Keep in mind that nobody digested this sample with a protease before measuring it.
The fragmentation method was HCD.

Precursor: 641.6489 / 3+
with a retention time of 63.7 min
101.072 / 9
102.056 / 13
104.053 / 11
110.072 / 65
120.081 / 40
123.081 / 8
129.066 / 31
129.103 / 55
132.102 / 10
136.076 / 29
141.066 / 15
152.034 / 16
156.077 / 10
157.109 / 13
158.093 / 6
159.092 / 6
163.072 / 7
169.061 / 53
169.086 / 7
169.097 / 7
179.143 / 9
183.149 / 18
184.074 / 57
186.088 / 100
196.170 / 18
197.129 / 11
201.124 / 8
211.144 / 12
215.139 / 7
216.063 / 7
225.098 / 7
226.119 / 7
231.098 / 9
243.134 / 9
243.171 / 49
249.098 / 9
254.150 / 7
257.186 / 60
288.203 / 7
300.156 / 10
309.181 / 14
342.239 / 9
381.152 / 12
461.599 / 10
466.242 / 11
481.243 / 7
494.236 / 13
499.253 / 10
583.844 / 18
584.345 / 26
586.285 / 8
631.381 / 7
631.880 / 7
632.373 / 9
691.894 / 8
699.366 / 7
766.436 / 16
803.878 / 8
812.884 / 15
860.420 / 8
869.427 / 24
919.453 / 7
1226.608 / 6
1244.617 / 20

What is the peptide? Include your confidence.
GQLDQHPIDGYLSHTEL
Assignment confidence: firm

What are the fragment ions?
186.09: b2+ | 110.07: imm. H | 169.06: b2-NH3+ | 136.08: imm. Y | 869.43: y15++ | 1244.62: y11+ | 812.88: y14++ | 494.24: int LDQH | 102.06: imm. E | 381.15: int DQH | 499.25: y4+ | 132.10: y1+ | 101.07: imm. Q | 243.13: y2-H2O+ | 860.42: y15-H2O++ | 803.88: y14-H2O++ | 586.29: y5+ | 919.45: y8+ | 481.24: y4-H2O+ | 699.37: y6+ | 1226.61: y11-H2O+ | 158.09: a2+